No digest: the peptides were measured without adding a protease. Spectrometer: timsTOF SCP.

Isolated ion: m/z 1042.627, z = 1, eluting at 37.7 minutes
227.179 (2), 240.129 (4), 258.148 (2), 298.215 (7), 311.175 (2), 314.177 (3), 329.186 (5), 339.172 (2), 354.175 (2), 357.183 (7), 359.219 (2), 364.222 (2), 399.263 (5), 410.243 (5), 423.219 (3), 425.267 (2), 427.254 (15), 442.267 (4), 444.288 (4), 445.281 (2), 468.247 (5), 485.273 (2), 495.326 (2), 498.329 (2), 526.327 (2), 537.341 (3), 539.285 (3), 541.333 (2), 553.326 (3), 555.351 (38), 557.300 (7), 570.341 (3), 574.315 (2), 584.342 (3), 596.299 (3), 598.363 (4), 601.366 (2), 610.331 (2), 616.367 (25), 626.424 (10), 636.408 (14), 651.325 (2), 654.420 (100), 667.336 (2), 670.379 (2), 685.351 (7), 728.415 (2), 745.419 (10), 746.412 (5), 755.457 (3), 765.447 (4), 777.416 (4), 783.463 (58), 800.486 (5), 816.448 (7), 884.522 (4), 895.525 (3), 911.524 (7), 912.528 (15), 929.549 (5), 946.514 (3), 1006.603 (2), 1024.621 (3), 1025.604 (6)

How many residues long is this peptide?
It contains 9 residues.

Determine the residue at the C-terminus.
Leucine or isoleucine (L/I)

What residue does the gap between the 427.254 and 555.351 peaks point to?
Difference 128.097, in line with lysine (K) (residue mass 128.095).

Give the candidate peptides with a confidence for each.
- LLAEKVEQL - 0.99

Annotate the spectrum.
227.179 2 b(2)
240.129 4 unknown
258.148 2 int EK
298.215 7 b(3)
311.175 2 int AEK-H2O
314.177 3 int LAE
329.186 5 int AEK
339.172 2 int VEQ-H2O
354.175 2 unknown
357.183 7 int VEQ
359.219 2 unknown
364.222 2 unknown
399.263 5 a(4)
410.243 5 unknown
423.219 3 unknown
425.267 2 unknown
427.254 15 b(4)
442.267 4 int LAEK
444.288 4 unknown
445.281 2 unknown
468.247 5 unknown
485.273 2 int KVEQ
495.326 2 unknown
498.329 2 unknown
526.327 2 unknown
537.341 3 b(5)-H2O
539.285 3 unknown
541.333 2 unknown
553.326 3 unknown
555.351 38 b(5)
557.300 7 unknown
570.341 3 unknown
574.315 2 unknown
584.342 3 unknown
596.299 3 unknown
598.363 4 y(5)-H2O
601.366 2 unknown
610.331 2 unknown
616.367 25 y(5)
626.424 10 a(6)
636.408 14 b(6)-H2O
651.325 2 unknown
654.420 100 b(6)
667.336 2 unknown
670.379 2 unknown
685.351 7 unknown
728.415 2 unknown
745.419 10 y(6)
746.412 5 y(6)+i
755.457 3 a(7)
765.447 4 b(7)-H2O
777.416 4 unknown
783.463 58 b(7)
800.486 5 unknown
816.448 7 y(7)
884.522 4 unknown
895.525 3 unknown
911.524 7 b(8)
912.528 15 unknown
929.549 5 unknown
946.514 3 unknown
1006.603 2 unknown
1024.621 3 parent-H2O
1025.604 6 parent-NH3

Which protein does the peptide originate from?
Dolichyl-diphosphooligosaccharide--protein glycosyltransferase subunit TUSC3 (TUSC3, Q13454), residues 48 to 56.

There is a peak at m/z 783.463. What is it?
m/z 783.463 represents b(7), namely the first 7 residues (LLAEKVE), charge 1+.